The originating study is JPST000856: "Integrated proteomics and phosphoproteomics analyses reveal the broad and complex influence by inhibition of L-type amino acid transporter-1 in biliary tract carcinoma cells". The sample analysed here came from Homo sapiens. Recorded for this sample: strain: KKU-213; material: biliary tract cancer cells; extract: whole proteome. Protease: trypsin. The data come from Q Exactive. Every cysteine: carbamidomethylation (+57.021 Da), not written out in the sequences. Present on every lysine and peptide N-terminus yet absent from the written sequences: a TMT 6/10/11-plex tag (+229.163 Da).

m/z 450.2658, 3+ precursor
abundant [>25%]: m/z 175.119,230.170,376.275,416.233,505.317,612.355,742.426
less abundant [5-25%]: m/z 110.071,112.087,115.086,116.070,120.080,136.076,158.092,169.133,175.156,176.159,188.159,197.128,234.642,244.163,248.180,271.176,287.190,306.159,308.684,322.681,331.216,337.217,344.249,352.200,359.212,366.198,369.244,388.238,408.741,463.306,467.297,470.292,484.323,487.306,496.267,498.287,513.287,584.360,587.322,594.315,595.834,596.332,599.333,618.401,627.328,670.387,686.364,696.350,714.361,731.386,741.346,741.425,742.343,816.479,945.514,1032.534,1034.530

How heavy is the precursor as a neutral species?
With 1.00728 as the proton mass, (m/z − 1.00728) × 3 = 1347.776 Da.

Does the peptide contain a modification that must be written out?
No, nothing to report.

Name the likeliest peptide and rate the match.
REESLEK
Confidence: firm

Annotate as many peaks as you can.
112.087 is imm(R-NH3), 230.170 is intact tag, 322.681 is b3++, 366.198 is b4++, 376.275 is y1+, 487.306 is y2-H2O+, 498.287 is b2-NH3+, 505.317 is y2+, 618.401 is y3+, 627.328 is b3-NH3+, 714.361 is b4-NH3+, 731.386 is b4+, 945.514 is y6-H2O+

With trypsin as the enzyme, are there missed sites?
Yes, 1; the enzyme did not cut after R1.

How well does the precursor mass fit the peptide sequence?
The m/z should be 450.2661 in theory, so the error is -0.6 ppm.

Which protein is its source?
Nuclear pore complex protein Nup133 (NUP133, Q8WUM0), residues 752 to 758.

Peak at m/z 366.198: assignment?
m/z 366.198 = b4++; the first 4 residues (REES), charge 2+.